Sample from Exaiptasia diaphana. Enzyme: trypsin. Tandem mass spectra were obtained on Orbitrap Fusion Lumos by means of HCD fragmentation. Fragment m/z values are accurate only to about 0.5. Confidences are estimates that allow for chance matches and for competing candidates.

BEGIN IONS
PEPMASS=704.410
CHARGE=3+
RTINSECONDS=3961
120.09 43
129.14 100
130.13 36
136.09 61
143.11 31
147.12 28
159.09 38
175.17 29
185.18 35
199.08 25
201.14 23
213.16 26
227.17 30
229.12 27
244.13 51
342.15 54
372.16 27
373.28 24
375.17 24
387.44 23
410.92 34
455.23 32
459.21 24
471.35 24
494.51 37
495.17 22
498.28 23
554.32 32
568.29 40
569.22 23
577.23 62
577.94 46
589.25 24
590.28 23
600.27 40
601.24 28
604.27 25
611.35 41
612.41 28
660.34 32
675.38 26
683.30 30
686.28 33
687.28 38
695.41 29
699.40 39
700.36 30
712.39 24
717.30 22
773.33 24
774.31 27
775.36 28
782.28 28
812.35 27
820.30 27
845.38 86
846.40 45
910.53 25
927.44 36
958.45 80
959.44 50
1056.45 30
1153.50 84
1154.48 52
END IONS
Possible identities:
1. KIGAQIYALPEDLVEVKPK (confidence 99%)
Mods: none
Chemical formula: C98H163N23O28
Calculated mass: 2110.2038 Da
Bond coverage: 13 of 18
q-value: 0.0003
Source protein: Calponin-homology (CH) domain-containing protein (A0A913YPS9)
Position in protein: 367-385
Organism: Exaiptasia diaphana
Order not fixed by the main ion series: K1-Q5, E15-V16
Assignments:
  136.09 imm. Y
  147.12 y1+
  244.13 y2+
  372.16 y3+
  471.35 y4+ or b9-NH3++
  498.28 b5+
  577.23 y10++
  600.27 y5+
  611.35 b6+
  699.40 y6+
  774.31 b7+
  812.35 y7+
  845.38 b8+
  846.40 b8+ iso1
  927.44 y8+
  958.45 b9+
  959.44 b9+ iso1
  1056.45 y9+
  1153.50 y10+
  1154.48 y10+ iso1